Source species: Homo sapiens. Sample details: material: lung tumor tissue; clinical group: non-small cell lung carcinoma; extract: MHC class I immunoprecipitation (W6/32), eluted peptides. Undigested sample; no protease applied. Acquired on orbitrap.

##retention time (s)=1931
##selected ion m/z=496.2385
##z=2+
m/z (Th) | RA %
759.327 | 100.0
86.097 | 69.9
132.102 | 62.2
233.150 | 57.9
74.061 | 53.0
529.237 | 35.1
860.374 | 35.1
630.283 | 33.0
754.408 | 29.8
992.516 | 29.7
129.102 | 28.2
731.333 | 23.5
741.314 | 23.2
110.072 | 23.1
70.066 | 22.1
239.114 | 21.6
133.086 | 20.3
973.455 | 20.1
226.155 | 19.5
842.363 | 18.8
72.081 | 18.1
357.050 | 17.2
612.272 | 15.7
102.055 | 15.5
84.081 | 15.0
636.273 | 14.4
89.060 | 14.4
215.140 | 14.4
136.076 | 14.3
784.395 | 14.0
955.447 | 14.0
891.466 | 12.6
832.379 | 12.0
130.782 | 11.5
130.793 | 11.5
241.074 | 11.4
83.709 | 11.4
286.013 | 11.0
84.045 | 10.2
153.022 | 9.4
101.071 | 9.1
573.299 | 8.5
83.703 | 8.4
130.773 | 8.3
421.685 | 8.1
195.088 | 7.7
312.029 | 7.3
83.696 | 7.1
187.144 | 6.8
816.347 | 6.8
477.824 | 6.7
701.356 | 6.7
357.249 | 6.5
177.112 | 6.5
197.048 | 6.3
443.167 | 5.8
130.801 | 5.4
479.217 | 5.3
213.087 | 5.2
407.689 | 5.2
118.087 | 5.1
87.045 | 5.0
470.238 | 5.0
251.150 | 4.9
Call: ERAGDTETL (confidence 0.99)
PTMs: none
Molecular formula: C39H66N12O18
Calculated monoisotopic mass: 990.4618 Da
Error: +0.6 ppm
Cleavages seen: 4 of 8
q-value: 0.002
Neutral mass: 990.462 Da
Order not shown by the fragments: E1-D5
Identified fragments: 74.06 Imm-T | 84.05 Imm-E-H2O | 86.10 Imm-L/I | 102.06 a(1) | 132.10 y(1) | 215.14 y(2)-H2O | 233.15 y(2) | 421.69 b(8)-H2O(2+) | 529.24 b(5) | 612.27 b(6)-H2O | 630.28 b(6) | 731.33 a(7) | 741.31 b(7)-H2O | 759.33 b(7) | 832.38 a(8) | 842.36 b(8)-H2O | 860.37 b(8)
Probable co-eluting peptide: THGPENPKL/2 at m/z 496.76, with 239.11 b(2) | 357.25 y(3) | 636.27 b(6) | 754.41 y(7) | 891.47 y(8)